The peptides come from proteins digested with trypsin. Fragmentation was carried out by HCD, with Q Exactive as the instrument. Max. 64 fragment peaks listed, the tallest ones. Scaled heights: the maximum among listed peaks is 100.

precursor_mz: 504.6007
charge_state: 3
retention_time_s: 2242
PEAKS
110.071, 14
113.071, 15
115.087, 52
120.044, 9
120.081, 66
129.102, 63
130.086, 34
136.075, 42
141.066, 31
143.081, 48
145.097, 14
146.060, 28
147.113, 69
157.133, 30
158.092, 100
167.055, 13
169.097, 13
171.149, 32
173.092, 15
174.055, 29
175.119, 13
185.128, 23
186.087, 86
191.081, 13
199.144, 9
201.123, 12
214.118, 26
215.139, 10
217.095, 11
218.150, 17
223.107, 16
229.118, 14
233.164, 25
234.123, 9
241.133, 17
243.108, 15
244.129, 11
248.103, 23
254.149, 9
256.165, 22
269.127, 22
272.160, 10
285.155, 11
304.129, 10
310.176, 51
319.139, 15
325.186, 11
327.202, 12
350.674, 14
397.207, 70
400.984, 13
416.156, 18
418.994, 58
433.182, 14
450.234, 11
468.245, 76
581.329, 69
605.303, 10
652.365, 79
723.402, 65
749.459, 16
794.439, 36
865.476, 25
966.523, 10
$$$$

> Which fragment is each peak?
| m/z | ion |
|---|---|
| 158.092 | a2 |
| 186.087 | b2 |
| 652.365 | y6 |
| 468.245 | y4 |
| 397.207 | y3 |
| 147.113 | y1 |
| 581.329 | y5 |
| 723.402 | y7 |
| 129.102 | y1-H2O |
| 115.087 | internal-AA-CO |
| 310.176 | y2 |
| 143.081 | internal-AA |
| 136.075 | imm Y |
| 794.439 | y8 |
| 130.086 | y1-NH3 |
| 157.133 | internal-AL-CO |
| 214.118 | internal-AAA |
| 865.476 | y9 |
| 248.103 | internal-GW[Trp->Kynurenin] |
| 185.128 | internal-AL |
| 256.165 | internal-AAL |
| 416.156 | b4-NH3 |
| 243.108 | b3 |
| 319.139 | internal-AGW[Trp->Kynurenin] |
| 173.092 | internal-TA |
| 433.182 | b4 |
| 145.097 | internal-TA-CO |
| 327.202 | internal-AAAL |
| 244.129 | internal-TAA |
| 285.155 | internal-AAAA |
| 450.234 | y4-H2O |
| 215.139 | internal-LT |
| 966.523 | y10 |
| 272.160 | internal-LAS |
| 254.149 | internal-LAS-H2O |

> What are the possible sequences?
{"NAGW[Trp->Kynurenin]LTAAAALASYK": "90%"}

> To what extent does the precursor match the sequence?
The error is +1.5 ppm, given a calculated m/z of 504.5999.

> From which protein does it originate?
Pyrophosphate--fructose 6-phosphate 1-phosphotransferase (pfp, A3DCA6, Acetivibrio thermocellus), residues 192 to 206.